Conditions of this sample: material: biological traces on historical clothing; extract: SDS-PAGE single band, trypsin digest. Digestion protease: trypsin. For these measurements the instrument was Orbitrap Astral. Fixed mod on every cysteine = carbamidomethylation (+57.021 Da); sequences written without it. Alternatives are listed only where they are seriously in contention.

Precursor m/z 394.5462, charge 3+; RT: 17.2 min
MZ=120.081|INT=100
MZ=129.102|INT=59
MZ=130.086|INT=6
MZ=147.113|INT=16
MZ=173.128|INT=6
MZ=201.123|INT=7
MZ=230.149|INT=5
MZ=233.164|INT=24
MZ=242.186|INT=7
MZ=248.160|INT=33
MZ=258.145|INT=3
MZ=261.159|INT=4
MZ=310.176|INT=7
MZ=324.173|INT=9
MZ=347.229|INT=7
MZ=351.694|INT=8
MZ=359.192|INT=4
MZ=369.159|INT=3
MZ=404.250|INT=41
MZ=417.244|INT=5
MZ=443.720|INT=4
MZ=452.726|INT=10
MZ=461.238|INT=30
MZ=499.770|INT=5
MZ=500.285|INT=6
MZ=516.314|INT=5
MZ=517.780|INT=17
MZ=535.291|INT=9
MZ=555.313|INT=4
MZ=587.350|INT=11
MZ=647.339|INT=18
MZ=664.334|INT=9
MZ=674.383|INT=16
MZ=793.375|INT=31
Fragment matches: 147.11 is y1 +K; 248.16 is y2 +T; 347.23 is y3 +V; 404.25 is y4 +G; 535.29 is y5 +M; 664.33 is y6 +E; 793.38 is y7 +E; 461.24 is y8++ +K; 517.78 is y9++ +L; 261.16 is b2 +FL; 647.34 is b5 +KEE; 324.17 is b5++; 129.10 is y1-H2O; 130.09 is y1-NH3; 230.15 is y2-H2O; 452.73 is y8-NH3++; 500.29 is b4-H2O; 233.16 is a2; 173.13 is int(VT-CO); 201.12 is int(VT); 242.19 is int(LK); 258.15 is int(KE); 120.08 is imm. F
Call: FLKEEMGVTK (very strong, 99%)
Modified residues: none
Formula: C53H88N12O16S
Matched intensity: 86%
Measured neutral mass: 1180.617 Da
Residues the ladder does not order: none